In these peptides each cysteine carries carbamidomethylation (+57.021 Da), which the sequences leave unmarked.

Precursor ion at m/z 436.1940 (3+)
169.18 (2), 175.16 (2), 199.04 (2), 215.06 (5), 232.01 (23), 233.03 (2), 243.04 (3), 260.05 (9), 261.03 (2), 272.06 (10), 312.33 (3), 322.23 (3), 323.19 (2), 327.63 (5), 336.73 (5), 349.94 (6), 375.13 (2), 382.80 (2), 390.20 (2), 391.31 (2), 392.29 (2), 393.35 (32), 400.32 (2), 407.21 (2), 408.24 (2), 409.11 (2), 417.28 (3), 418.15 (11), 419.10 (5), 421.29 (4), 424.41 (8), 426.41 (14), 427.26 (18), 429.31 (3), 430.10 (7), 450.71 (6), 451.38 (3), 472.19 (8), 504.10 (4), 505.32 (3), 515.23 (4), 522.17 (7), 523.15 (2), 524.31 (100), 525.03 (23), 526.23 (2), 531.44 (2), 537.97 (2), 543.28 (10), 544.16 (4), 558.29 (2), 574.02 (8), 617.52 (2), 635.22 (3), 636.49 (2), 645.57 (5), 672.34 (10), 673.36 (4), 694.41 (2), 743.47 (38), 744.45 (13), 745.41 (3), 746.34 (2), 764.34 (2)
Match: CVFDIEACHR
Est. probability: 99%
Formula: C54H83N17O17S2
Monoisotopic mass: 1305.5594 Da
Precursor mass error: +0.6 ppm
Share of listed intensity explained: 52%
Cleavages seen: 7 of 9
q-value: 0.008
Termini: one end was not made by the enzyme
Fragment matches: 175.16 -> y1, 232.01 -> a2, 260.05 -> b2, 272.06 -> y4 2+, 336.73 -> y5 2+, 393.35 -> y6 2+, 407.21 -> b3, 418.15 -> b7 2+, 450.71 -> y7 2+, 472.19 -> y3, 522.17 -> b4, 523.15 -> b4 iso1, 524.31 -> y8 2+, 543.28 -> y4, 544.16 -> y4 iso1, 635.22 -> b5, 672.34 -> y5, 673.36 -> y5 iso1, 764.34 -> b6

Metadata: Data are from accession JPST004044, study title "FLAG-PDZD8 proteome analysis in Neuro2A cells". The sample was prepared from Mus musculus. FLAG immunopurification from whole cell extracts, SDS-PAGE with silver staining, shotgun LC-MS/MS on an LTQ Orbitrap. Conditions of this sample: strain: Neuro2A; material: cells; extract: FLAG immunoprecipitate. For digestion, trypsin was used. Acquisition was done on LTQ Orbitrap. Expect fragment mass errors of up to 0.5 m/z.